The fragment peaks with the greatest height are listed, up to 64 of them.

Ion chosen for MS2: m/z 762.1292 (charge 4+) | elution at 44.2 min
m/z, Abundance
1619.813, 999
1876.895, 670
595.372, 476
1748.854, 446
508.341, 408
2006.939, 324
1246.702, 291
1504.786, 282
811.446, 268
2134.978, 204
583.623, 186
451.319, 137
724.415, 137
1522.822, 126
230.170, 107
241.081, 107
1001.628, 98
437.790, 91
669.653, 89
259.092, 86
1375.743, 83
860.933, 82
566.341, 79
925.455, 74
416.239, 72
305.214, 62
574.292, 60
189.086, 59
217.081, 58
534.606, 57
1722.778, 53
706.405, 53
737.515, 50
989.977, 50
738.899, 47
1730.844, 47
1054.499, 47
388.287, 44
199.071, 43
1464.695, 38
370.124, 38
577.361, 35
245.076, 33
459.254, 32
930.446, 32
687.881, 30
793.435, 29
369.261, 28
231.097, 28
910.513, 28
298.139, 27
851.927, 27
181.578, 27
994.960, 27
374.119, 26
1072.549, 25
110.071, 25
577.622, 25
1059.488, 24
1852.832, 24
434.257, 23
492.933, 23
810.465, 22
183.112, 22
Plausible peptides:
1. [+304.2071]-K[+304.2071]HQEDEEDEEEEVSESGK[+304.2071] - secure, 99%
PTMs: a TMTpro tag on the N-terminus, a TMTpro tag on K1 and a TMTpro tag on K18; Calculated monoisotopic mass: 3044.4880 Da; Error: -0.1 ppm; Matched intensity: 72%; Bond coverage: 15 of 17; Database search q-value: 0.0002; Observed mass: 3044.488 Da
Fragment assignments:
ion	m/z
Imm-H	110.07
internal SE-CO	189.09
internal SE-H2O	199.07
internal SE	217.08
internal EE-CO	231.10
internal EE-H2O	241.08
internal ED	245.08
internal EE	259.09
intact tag	305.21
b(1)^2	369.26
internal EDE	374.12
b(5)^3	416.24
b(2)^2	437.79
y(1)	451.32
b(6)^3	459.25
y(2)	508.34
b(4)^2	566.34
y(3)-H2O	577.36
b(9)^3	583.62
y(3)	595.37
b(11)^3	669.65
y(4)-H2O	706.41
y(4)	724.42
b(1)	737.52
y(5)-H2O	793.44
y(5)	811.45
y(6)	910.51
b(10)-H2O^2	930.45
b(11)-H2O^2	994.96
b(12)-H2O^2	1059.49
b(5)	1246.70
b(6)	1375.74
b(7)	1504.79
b(8)	1619.81
b(9)-H2O	1730.84
b(9)	1748.85
b(11)	2006.94

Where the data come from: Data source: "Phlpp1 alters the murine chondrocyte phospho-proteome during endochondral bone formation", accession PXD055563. Organism of origin: Mus musculus. The sample: material: chondrocytes; extract: total protein (unenriched); fraction: 03. Digestion was done with trypsin. Acquisition was done on Orbitrap Fusion Lumos.